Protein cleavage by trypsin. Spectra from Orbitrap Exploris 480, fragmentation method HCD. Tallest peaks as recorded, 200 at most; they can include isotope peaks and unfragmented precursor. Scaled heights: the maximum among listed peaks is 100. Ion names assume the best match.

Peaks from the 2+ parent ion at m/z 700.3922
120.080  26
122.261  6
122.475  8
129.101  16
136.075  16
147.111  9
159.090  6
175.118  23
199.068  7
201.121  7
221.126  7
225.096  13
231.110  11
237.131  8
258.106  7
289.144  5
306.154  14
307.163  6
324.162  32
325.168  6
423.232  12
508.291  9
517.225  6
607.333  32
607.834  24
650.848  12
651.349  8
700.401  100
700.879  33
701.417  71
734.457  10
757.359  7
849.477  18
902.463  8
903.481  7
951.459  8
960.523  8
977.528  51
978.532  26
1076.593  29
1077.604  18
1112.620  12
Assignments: y1 +R = 175.118, y4 +AVY = 508.291, y6 +LI = 734.457, y7 +D = 849.477, y8 +Q = 977.528, y9 +V = 1076.593, y10^2+ +H = 607.333, y11^2+ +S = 650.848, b3 +VSH = 324.162, b4 +V = 423.232, y8-17 = 960.523, b3-18 = 306.154, internal SH = 225.096, internal HV = 237.131, imm. Y = 136.075, b3 isotope = 325.168, y10^2+ isotope = 607.834, y11^2+ isotope = 651.349, y8 isotope = 978.532, y9 isotope = 1077.604
Peptide call: VSHVQDLIAVYR [0.90]
Mods: none | Calculated monoisotopic mass: 1398.7619 Da | Precursor mass error: +5.6 ppm | Cleavages seen: 8 of 11 | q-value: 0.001 | Order not shown by the fragments: A9-Y11